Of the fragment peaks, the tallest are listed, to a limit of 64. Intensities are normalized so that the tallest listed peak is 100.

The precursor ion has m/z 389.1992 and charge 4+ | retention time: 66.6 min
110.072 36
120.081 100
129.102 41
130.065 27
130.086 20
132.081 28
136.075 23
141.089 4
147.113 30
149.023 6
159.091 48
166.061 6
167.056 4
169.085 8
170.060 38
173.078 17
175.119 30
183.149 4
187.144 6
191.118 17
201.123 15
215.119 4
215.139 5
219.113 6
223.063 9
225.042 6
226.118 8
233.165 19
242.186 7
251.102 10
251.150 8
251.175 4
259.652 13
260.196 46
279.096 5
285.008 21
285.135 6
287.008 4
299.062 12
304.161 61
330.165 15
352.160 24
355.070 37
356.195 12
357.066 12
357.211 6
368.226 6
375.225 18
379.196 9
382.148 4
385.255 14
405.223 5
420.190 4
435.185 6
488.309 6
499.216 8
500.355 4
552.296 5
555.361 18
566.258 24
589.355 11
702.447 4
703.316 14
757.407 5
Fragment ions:
m/z 175.119: y1
m/z 304.161: y2
m/z 566.258: y4
m/z 703.316: y5
m/z 352.160: y5++
m/z 242.186: b2
m/z 357.211: b3
m/z 379.196: b9+++
m/z 110.072: imm. H
m/z 120.081: imm. F
m/z 136.075: imm. Y
Interpretation: LKDYAFIHFDER
Confidence in the match: 99%
Could also be: -
Precursor error: +0.2 ppm | Bonds covered: 7 of 11 | Taxon: Homo sapiens | Measured neutral mass: 1552.768 Da

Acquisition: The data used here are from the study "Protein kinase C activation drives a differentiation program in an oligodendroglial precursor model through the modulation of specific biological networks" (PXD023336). In terms of species, the sample is from Homo sapiens. Sample conditions: strain: MO3.13 oligodendroglial cell line; material: cells; treatment: untreated control; medium: DMEM high glucose with 10% FBS. Digestion: trypsin. Recorded with HCD fragmentation (instrument: Q Exactive).